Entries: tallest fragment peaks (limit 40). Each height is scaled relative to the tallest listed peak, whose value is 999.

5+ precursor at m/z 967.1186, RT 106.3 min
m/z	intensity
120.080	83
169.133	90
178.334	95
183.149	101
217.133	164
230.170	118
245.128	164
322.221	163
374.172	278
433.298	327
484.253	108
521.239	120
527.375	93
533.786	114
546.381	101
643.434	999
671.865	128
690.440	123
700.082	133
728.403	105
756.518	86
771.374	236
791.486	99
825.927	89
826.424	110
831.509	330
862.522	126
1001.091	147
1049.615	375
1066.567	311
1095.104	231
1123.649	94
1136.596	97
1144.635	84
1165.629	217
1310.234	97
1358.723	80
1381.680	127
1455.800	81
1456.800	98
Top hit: SAIRDNNPVVVLENELMYGVPFEFPPEAQSK[TMT6plex]DFLIPIGK[TMT6plex]
Confidence: fairly confident
Next best: none found
PTMs: a TMT 6/10/11-plex tag on K31 and a TMT 6/10/11-plex tag on K39
Elemental formula: C217[13C]8H350N50[15N]2O63S
Theoretical neutral mass: 4830.5712 Da
Cleavages seen: 11 of 38
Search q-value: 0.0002
Order not shown by the fragments: S1-N7, P8-V9, L12-E15, L16-F24, P26-L34, G38-K39
Fragment annotation: 643.434 y4, 1049.615 y15++, 433.298 y2, 1066.567 b10, 374.172 internal-ELM, 771.374 b7, 1165.629 b11, 217.133 internal-PF-CO, 245.128 internal-PF, 322.221 y4++, 1001.091 y14++, 700.082 y15+++, 521.239 internal-PFEF, 230.170 tag ion, 533.786 b10++, 826.424 b15++ iso1, 484.253 b9++, 546.381 y3, 825.927 b15++, 756.518 y5, 120.080 immonium F

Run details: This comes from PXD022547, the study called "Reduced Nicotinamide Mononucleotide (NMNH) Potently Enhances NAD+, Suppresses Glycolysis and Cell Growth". Organism of origin: Homo sapiens. Recorded for this sample: material: cultured cells. Cleavage enzyme: trypsin. Spectra were recorded on Orbitrap Fusion Lumos using HCD fragmentation.